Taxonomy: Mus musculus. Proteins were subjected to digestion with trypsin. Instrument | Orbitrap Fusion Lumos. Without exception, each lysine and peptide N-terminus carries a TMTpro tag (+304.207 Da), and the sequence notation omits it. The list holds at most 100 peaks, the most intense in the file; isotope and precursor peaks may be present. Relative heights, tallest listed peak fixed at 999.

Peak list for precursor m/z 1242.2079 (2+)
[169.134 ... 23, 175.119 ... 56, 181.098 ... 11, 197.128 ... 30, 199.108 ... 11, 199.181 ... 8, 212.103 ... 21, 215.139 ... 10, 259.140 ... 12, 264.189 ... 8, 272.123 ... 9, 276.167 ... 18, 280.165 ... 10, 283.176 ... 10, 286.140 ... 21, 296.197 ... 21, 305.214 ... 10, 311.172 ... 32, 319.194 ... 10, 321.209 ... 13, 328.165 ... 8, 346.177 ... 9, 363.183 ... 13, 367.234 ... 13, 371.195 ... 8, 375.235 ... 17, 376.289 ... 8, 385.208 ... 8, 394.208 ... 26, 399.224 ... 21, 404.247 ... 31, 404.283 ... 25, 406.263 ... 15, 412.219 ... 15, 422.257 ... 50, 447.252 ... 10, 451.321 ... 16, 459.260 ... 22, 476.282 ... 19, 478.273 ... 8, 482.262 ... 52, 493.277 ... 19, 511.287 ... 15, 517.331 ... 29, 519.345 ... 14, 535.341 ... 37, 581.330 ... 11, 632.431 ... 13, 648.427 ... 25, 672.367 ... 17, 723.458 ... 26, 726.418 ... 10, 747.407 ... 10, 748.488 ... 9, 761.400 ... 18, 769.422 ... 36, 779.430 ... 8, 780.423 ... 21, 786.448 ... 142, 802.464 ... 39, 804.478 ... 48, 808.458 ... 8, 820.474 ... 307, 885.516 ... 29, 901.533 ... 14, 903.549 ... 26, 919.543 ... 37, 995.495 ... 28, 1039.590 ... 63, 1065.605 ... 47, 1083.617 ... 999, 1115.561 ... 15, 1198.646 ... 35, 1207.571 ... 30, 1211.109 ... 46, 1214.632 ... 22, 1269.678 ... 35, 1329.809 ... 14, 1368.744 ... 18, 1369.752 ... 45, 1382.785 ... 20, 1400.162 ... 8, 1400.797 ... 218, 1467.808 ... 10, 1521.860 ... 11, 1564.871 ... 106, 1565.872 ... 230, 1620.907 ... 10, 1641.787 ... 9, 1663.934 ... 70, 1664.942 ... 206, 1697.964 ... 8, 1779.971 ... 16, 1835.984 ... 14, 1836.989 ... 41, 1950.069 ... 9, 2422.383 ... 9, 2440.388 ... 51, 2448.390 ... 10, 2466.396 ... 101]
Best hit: unassigned
Measured neutral mass: 2482.401 Da